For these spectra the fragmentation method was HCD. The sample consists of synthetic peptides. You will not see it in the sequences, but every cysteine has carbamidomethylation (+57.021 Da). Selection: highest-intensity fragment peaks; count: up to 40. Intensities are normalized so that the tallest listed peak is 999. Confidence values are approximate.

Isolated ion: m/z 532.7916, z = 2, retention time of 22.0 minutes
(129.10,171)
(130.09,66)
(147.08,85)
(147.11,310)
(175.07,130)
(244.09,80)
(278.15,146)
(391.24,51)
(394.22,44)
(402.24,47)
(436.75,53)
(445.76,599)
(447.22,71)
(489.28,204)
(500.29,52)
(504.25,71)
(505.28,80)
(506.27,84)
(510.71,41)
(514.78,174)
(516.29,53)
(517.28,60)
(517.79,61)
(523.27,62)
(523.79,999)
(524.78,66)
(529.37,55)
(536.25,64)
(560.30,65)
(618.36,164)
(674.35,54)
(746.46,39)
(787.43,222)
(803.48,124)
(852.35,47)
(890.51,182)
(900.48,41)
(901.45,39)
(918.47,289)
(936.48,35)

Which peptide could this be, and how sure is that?
1) SSSGKLNLMK: 99%

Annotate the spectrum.
prec-H2O 2+ (523.79), y8 2+ (445.76), y1 (147.11), b9 (918.47), b8 (787.43), y9 2+ (489.28), y8 (890.51), y1-H2O (129.10), y5 (618.36), y2 (278.15), b2 (175.07), y7 (803.48), a2 (147.08), y4 (505.28), b3-H2O (244.09), b5 (447.22), y1-NH3 (130.09), b6 (560.30), b7 (674.35), y8-H2O 2+ (436.75), y3 (391.24), y7 2+ (402.24), b8 2+ (394.22), y6 (746.46), b9-NH3 (901.45)

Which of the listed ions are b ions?
b2, b5, b6, b7, b8 and b9.